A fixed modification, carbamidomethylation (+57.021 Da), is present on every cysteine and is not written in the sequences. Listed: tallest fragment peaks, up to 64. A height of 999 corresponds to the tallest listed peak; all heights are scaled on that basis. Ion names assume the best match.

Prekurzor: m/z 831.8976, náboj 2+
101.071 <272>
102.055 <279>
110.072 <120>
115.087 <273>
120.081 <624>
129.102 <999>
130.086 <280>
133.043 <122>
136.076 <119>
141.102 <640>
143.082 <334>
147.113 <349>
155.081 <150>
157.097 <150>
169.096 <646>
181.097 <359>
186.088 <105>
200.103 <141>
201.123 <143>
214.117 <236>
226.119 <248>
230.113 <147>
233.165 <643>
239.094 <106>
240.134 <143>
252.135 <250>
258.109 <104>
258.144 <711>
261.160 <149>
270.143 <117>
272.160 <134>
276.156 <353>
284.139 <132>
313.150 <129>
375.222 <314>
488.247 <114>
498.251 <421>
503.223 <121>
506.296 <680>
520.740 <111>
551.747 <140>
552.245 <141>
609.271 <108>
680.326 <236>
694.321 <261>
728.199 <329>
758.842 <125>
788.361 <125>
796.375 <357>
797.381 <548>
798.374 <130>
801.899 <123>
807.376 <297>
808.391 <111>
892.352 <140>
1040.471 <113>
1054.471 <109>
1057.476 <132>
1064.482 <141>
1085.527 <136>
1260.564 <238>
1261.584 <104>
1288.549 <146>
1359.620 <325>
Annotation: 147.113 = y1 | 276.156 = y2 | 375.222 = y3 | 1085.527 = y8 | 796.375 = y14++ | 169.096 = b2 | 226.119 = b3 | 313.150 = b4 | 892.352 = b9 | 503.223 = b10++ | 551.747 = b11++ | 694.321 = b13++ | 758.842 = b14++ | 129.102 = y1-H2O | 130.086 = y1-NH3 | 258.144 = y2-H2O | 1261.584 = y10-H2O | 141.102 = a2 | 102.055 = imm. E | 110.072 = imm. H | 136.076 = imm. Y | 552.245 = b11++ isotope
Peptide matches:
1. APGSAGHYELPWVEK and a sodium ion in place of a proton (+21.982 Da), position not fixed by the fragments - 0.90
Source protein: Replication factor C subunit 2 (RFC2, P35250)
Neutral mass: 1661.781 Da

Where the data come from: Source organism: Homo sapiens. The study seeks nuclear proteins that bind specifically to nucleosomes carrying H2A lysine 119 monoubiquitination. Immobilised unmodified H2A or H2AK119ub1 mononucleosomes were incubated with SILAC light or heavy 293T nuclear extracts, and the pull-downs were combined and analysed in forward and label-swapped reverse experiments, each in duplicate. Recorded for this sample: strain: HEK293T; material: nuclear extract pull-down; extract: mononucleosome pull-down, in-gel digest; bait: H2AK119ub1 mononucleosome and unmodified H2A mononucleosome mixed. The peptides come from proteins digested with trypsin. Measured on Q Exactive (HCD).